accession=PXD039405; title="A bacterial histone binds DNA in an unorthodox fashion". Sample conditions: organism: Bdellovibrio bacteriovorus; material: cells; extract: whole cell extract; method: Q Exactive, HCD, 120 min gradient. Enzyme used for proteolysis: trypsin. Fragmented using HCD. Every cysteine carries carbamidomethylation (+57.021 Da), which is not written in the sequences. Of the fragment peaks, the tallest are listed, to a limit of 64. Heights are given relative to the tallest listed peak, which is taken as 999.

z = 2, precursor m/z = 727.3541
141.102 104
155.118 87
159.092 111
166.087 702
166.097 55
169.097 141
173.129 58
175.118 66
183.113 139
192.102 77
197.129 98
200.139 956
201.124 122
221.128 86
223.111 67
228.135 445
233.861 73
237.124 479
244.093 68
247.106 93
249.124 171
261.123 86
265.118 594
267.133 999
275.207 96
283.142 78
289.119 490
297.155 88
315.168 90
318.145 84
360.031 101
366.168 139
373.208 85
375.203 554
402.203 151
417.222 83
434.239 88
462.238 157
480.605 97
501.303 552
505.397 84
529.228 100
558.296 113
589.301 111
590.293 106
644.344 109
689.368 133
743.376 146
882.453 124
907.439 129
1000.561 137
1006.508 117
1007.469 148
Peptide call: NLFSQVAYTYTF
Est. probability: 99%
Modifications: none | Elemental formula: C70H96N14O20 | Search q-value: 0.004 | Measured neutral mass: 1452.694 Da | Peptide ends: one end was not made by the enzyme
Peak annotations:
141.102 104 unknown
155.118 87 unknown
159.092 111 unknown
166.087 702 y1
166.097 55 unknown
169.097 141 unknown
173.129 58 unknown
175.118 66 unknown
183.113 139 unknown
192.102 77 unknown
197.129 98 unknown
200.139 956 a2
201.124 122 unknown
221.128 86 unknown
223.111 67 unknown
228.135 445 b2
233.861 73 unknown
237.124 479 internal YT-CO
244.093 68 unknown
247.106 93 internal YT-H2O
249.124 171 y2-H2O
261.123 86 unknown
265.118 594 internal YT
267.133 999 y2
275.207 96 unknown
283.142 78 unknown
289.119 490 unknown
297.155 88 internal SQV-H2O
315.168 90 internal SQV
318.145 84 unknown
360.031 101 unknown
366.168 139 internal TYT
373.208 85 unknown
375.203 554 b3
402.203 151 unknown
417.222 83 unknown
434.239 88 a4
462.238 157 b4
480.605 97 unknown
501.303 552 unknown
505.397 84 unknown
529.228 100 internal YTYT
558.296 113 unknown
589.301 111 unknown
590.293 106 b5
644.344 109 unknown
689.368 133 b6
743.376 146 b7-NH3
882.453 124 unknown
907.439 129 unknown
1000.561 137 unknown
1006.508 117 b9-H2O
1007.469 148 unknown